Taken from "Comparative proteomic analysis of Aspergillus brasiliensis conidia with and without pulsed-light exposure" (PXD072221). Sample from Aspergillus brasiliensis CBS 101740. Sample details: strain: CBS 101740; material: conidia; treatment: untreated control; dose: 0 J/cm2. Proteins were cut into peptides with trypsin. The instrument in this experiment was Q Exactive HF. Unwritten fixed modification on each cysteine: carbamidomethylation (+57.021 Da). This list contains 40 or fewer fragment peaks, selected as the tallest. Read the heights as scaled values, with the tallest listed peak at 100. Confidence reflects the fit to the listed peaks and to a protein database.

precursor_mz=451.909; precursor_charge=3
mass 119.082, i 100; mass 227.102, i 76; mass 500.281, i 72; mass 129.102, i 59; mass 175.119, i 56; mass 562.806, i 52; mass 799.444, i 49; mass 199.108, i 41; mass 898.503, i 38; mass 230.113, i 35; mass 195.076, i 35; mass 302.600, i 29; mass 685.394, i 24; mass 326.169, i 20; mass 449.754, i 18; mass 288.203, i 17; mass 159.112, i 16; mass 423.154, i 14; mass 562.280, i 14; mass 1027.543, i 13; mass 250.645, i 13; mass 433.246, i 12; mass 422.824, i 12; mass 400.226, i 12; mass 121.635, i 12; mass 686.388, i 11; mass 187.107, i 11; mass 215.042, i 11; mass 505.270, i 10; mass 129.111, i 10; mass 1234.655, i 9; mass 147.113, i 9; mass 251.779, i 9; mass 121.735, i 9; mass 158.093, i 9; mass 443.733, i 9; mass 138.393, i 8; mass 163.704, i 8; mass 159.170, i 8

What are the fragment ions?
y1 (175.119), y4 (500.281), y4++ (250.645), y6 (685.394), y7 (799.444), y7++ (400.226), y8 (898.503), y8++ (449.754), y9 (1027.543), y10++ (562.806), b2 (230.113), y1-NH3 (158.093), y9-H2O++ (505.270), y11-H2O (1234.655), int. PE-CO (199.108), int. PE (227.102), int. PEV (326.169)

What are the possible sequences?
{"TQPEVNGKPVER": "99%"}

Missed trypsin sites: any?
No site was missed.

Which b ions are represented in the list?
b2.

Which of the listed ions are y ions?
y1, y4, y6, y7, y8, y9 and y10.

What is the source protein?
Elongation factor 2 (ASPBRDRAFT_400991, A0A1L9UWY7), residues 249 to 260.